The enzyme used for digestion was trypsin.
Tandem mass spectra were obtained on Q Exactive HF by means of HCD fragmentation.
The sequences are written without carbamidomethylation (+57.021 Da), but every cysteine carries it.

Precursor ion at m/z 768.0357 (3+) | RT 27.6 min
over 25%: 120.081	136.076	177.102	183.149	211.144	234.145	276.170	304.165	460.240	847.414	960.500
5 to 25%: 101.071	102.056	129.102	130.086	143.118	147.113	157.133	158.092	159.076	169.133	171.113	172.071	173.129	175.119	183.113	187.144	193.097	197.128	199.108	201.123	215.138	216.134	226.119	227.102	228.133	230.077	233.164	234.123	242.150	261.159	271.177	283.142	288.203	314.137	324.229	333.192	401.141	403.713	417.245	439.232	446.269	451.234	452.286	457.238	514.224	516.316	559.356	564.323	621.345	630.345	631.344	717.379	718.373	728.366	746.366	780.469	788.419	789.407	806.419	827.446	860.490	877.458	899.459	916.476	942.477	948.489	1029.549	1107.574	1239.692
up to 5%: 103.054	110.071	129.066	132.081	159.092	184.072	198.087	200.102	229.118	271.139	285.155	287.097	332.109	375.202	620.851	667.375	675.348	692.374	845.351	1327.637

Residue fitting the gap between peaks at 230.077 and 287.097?
Gap: 57.020 | Match: glycine (G) | Residue mass: 57.021

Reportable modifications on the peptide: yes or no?
No, none.

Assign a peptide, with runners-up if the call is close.
NDGNLFGGSIGYFLTDDVELR, high

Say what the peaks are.
imm F 120.08; imm Y 136.08; y7 847.41; y8 960.50; y1 175.12; y6 746.37; y2 288.20; y5 631.34; y4 516.32; y9 1107.57; b2 230.08; b5 514.22; imm E 102.06; y1-NH3 158.09; b4 401.14; y3 417.25; y2-NH3 271.18; y11 1327.64; internal-GNL 285.16; internal-NLF 375.20; b3 287.10; internal-TDD 332.11

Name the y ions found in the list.
y1, y2, y3, y4, y5, y6, y7, y8, y9 and y11.

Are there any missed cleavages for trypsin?
No, none.